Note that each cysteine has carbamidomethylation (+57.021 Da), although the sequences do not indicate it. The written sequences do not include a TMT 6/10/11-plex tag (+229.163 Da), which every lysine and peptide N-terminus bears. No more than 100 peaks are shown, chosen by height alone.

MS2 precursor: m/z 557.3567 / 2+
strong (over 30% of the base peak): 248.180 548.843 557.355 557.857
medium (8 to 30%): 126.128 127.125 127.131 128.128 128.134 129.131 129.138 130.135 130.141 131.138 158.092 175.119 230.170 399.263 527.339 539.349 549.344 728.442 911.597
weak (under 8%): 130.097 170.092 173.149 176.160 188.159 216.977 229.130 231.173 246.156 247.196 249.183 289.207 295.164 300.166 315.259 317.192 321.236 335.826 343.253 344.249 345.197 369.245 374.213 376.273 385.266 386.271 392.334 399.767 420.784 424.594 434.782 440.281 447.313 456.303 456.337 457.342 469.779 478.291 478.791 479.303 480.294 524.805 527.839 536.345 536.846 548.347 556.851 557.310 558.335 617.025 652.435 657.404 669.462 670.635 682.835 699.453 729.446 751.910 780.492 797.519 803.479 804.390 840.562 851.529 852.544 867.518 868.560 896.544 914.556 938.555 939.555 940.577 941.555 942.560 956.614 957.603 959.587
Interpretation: RAVLQAAR
Probability correct: 95%
PTMs: only the fixed ones
Calculated monoisotopic mass: 1112.6981 Da
Matched intensity: 73%
Cleavages seen: 6 of 7
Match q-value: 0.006
Protein match: Hypoxia up-regulated protein 1 (HYOU1, Q9Y4L1)
Protein positions: 186-193
Organism: Homo sapiens
Neutral mass: 1112.699 Da
Residues the ladder does not order: V3-L4
Fragment ions:
126.128,tag reporter
127.125,tag reporter
127.131,tag reporter
128.128,tag reporter
128.134,tag reporter
129.131,tag reporter
129.138,tag reporter
130.135,tag reporter
130.141,tag reporter
131.138,tag reporter
158.092,y1-NH3
175.119,y1
229.130,y2-NH3
230.170,whole tag
231.173,whole tag M+1
246.156,y2
300.166,y3-NH3
317.192,y3
386.271,b1
399.263,b5++
399.767,b5++ M+1
434.782,b6++
440.281,b2-NH3
539.349,b3-NH3
548.347,p-H2O++
548.843,p-NH3++
549.344,p-NH3++ M+1
557.355,p++
557.857,p++ M+1
652.435,b4-NH3
657.404,y6
669.462,b4
728.442,y7
729.446,y7 M+1
780.492,b5-NH3
797.519,b5
840.562,a6
851.529,b6-NH3
868.560,b6

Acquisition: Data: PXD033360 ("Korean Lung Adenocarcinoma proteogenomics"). Sampled organism(s): Homo sapiens. Recorded for this sample: material: lung tissue; clinical group: never-smoker lung adenocarcinoma without EGFR or ALK alteration; extract: tryptic peptides, high-pH reversed-phase fraction, global proteome; fraction: 2. Proteins were subjected to digestion with trypsin. Fragmentation was carried out by HCD, with Q Exactive as the instrument.